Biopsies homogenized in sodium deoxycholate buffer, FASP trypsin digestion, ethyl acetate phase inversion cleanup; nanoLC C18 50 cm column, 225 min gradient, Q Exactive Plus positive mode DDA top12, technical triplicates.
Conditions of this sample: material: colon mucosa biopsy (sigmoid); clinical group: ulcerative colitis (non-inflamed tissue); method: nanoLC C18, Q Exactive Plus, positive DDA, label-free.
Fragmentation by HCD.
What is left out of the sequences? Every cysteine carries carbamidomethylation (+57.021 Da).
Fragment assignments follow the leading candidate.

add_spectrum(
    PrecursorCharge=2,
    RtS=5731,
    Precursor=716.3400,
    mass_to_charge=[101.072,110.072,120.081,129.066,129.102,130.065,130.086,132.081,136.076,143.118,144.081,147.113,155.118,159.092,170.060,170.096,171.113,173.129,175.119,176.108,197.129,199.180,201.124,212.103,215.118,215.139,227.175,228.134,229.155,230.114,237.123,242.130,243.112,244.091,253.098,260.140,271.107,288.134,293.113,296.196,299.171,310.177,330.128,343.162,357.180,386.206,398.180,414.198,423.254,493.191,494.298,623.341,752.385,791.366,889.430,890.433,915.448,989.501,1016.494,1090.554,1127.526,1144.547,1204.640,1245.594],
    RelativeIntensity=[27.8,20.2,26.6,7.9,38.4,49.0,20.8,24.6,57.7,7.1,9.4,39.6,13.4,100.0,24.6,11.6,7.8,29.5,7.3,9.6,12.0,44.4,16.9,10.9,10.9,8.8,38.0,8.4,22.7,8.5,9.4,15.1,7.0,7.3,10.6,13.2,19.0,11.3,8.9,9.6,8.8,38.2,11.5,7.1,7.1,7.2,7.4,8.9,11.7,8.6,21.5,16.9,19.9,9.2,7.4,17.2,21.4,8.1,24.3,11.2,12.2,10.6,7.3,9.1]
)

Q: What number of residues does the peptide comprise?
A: It has 11 residues.

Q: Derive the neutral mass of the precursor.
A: The m/z less the proton mass (1.00728), all multiplied by 2, is 1430.665 Da.

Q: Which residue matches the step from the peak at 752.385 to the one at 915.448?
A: The spacing of 163.063 matches tyrosine (Y), whose residue mass is 163.063.

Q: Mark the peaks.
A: immonium Q (101.072), y1-H2O (129.102), y1-NH3 (130.086), immonium Y (136.076), y1 (147.113), immonium W (159.092), a2 (260.140), b2 (288.134), y2 (310.177), int EEA (330.128), b3-H2O (398.180), int YEEA (493.191), y4 (494.298), y5 (623.341), y6 (752.385), y7 (915.448), y8 (1016.494), y9-NH3 (1127.526), y9 (1144.547), y10 (1245.594)

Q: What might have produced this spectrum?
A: WTQTYEEALYK
Probability: 90%

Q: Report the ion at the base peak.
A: The ion immonium W accounts for m/z 159.092: the immonium ion of tryptophan.

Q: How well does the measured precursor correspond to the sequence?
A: theoretical_mz=716.3432; error=-4.4 ppm.

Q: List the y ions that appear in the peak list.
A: y1, y2, y4, y5, y6, y7, y8, y9 and y10.

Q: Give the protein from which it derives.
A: Anterior gradient protein 2 homolog (AGR2, O95994), residues 54 to 64.